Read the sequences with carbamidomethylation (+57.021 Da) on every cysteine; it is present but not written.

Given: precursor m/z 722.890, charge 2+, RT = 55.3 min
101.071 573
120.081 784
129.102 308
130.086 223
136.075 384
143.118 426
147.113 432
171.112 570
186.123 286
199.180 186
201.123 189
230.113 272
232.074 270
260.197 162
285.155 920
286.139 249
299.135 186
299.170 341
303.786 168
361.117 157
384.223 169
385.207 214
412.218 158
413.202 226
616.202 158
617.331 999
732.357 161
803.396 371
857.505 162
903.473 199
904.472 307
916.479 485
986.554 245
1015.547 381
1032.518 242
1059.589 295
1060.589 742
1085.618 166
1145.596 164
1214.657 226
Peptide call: QTSIVIADPEMIK (prob. 99%)
Modifications: none
Elemental formula: C63H109N15O21S
Bond coverage: 8 of 12
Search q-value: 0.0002
Order not shown by the fragments: Q1-T2, S3-I4, P9-M11
Ions assigned: 101.071 (a1+) | 129.102 (y1-H2O+) | 130.086 (y1-NH3+) | 147.113 (y1+) | 230.113 (b2+) | 260.197 (y2+) | 299.135 (b3-H2O+) | 412.218 (b4-H2O+) | 413.202 (b4-NH3+) | 617.331 (y5+) | 732.357 (y6+) | 803.396 (y7+) | 916.479 (y8+) | 1015.547 (y9+)

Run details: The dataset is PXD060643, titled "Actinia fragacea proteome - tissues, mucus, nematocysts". The sample is from Actinia fragacea. The sample: material: nematocysts; extract: SDT buffer protein extract, trypsin digest. The protease here was trypsin. Instrument | Q Exactive HF.